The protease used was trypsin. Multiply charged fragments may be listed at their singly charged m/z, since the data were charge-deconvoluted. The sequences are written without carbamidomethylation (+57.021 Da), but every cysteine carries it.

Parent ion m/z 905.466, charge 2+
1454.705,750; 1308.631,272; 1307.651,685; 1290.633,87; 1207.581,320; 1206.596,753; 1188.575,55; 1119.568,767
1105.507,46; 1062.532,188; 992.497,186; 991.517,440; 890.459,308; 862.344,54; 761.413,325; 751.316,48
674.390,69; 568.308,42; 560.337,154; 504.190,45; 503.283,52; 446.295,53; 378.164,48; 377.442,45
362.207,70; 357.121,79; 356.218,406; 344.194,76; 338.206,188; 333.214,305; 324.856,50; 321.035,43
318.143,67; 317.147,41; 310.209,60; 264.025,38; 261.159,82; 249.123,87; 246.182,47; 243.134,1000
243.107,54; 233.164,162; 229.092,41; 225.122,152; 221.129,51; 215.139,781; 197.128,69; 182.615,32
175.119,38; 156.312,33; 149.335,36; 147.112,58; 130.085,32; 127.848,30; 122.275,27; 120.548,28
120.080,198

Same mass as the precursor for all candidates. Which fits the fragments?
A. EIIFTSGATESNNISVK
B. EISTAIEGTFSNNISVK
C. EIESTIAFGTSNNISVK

Option A, EIIFTSGATESNNISVK.

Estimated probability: 99%
Assignments: 120.080 -> Imm-F; 130.085 -> y1-NH3; 147.112 -> y1; 215.139 -> a2; 221.129 -> FT-CO internal; 225.122 -> b2-H2O; 229.092 -> NN internal; 233.164 -> IF-CO internal; 243.134 -> b2; 246.182 -> y2; 249.123 -> FT internal; 261.159 -> IF internal; 317.147 -> TSGA internal; 333.214 -> y3; 338.206 -> b3-H2O; 344.194 -> IFT-H2O internal; 356.218 -> b3; 362.207 -> IFT internal; 446.295 -> y4; 503.283 -> b4; 560.337 -> y5; 674.390 -> y6; 761.413 -> y7; 890.459 -> y8; 991.517 -> y9; 1062.532 -> y10; 1119.568 -> y11; 1188.575 -> y12-H2O; 1206.596 -> y12; 1290.633 -> y13-NH3; 1307.651 -> y13; 1454.705 -> y14